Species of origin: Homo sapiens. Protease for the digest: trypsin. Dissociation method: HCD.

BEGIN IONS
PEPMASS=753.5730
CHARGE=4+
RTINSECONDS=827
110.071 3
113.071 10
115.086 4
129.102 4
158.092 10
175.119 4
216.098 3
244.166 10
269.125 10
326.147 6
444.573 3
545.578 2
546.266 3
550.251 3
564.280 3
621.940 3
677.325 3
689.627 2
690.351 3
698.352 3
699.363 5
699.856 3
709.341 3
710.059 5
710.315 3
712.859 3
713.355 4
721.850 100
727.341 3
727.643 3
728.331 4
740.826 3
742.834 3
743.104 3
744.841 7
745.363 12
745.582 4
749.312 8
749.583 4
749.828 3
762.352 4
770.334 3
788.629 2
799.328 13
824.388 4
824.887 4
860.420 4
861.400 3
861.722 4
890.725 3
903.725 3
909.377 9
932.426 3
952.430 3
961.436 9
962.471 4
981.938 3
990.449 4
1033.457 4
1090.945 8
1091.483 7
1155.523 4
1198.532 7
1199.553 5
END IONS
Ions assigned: [(110.07, "immonium H"), (158.09, "y1-NH3"), (175.12, "y1"), (216.10, "internal GSA"), (269.13, "b2-NH3"), (326.15, "b3-NH3"), (546.27, "y6-H2O"), (564.28, "y6"), (621.94, "y17(3+)"), (727.64, "y20(3+)"), (749.31, "parent-NH3(4+)"), (799.33, "y22(3+)"), (909.38, "y26(3+)"), (1033.46, "b10"), (1090.95, "y20(2+)")]
Peptide candidates:
- RQ[+0.9840]GSSVSQDSDSEGHSEDSERWSGSASR (tentative)
- RQGSSVSQDSDSEGHSEDSERWSGSASR picked at isotope +1 (speculative)
- RQGSSVSQ[+0.9840]DSDSEGHSEDSERWSGSASR (speculative)
Protein match: Filaggrin (FLG, P20930)
Protein's organism: Homo sapiens
Precursor neutral mass: 3010.263 Da